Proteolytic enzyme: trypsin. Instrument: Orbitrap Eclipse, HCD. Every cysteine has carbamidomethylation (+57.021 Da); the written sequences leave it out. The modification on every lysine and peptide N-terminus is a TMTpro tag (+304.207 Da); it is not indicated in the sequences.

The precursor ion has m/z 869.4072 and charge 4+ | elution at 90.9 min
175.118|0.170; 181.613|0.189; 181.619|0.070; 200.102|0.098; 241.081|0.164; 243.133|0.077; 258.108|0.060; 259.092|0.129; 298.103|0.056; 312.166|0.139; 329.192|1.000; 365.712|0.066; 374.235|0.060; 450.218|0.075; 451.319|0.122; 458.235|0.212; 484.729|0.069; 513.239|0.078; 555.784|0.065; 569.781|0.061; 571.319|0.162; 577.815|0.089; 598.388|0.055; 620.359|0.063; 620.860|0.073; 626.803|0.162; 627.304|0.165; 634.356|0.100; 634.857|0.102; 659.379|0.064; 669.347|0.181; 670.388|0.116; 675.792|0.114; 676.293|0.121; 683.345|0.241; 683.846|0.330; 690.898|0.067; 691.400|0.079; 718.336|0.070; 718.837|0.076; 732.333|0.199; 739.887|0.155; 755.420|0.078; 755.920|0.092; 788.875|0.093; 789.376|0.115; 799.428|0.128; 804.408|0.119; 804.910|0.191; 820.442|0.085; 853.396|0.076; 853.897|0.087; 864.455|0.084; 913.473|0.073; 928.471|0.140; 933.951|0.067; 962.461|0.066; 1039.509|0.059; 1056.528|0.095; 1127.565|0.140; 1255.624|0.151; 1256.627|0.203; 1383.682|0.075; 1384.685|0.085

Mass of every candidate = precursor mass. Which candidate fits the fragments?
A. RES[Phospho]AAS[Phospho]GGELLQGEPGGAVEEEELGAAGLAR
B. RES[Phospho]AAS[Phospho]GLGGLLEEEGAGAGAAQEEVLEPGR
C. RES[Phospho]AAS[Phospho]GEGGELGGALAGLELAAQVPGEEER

B - RES[Phospho]AAS[Phospho]GLGGLLEEEGAGAGAAQEEVLEPGR. Matched b and y ion counts: 2 for A, 16 for B and 2 for C.

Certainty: near certain
Explained peaks:
175.118,y1
200.102,int(AQ)
241.081,int(EE-18)
243.133,int(LE)
258.108,int(QE)
259.092,int(EE)
312.166,y3-17
329.192,y3
365.712,b4-98^2+
450.218,b5^2+
458.235,y4
484.729,b6-98^2+
513.239,b7-98^2+
569.781,b8-98^2+
571.319,y5
626.803,b10-98^2+
627.304,b10-98^2+ 13C
659.379,b3-98
670.388,y6
675.792,b10^2+
676.293,b10^2+ 13C
683.345,b11-98^2+
683.846,b11-98^2+ 13C
732.333,b11^2+
739.887,b12-98^2+
788.875,b12^2+
789.376,b12^2+ 13C
799.428,y7
804.408,b13-98^2+
804.910,b13-98^2+ 13C
853.396,b13^2+
853.897,b13^2+ 13C
928.471,y8
1039.509,y9-17
1056.528,y9
1127.565,y10
1255.624,y12
1256.627,y12 13C
1383.682,y14
1384.685,y14 13C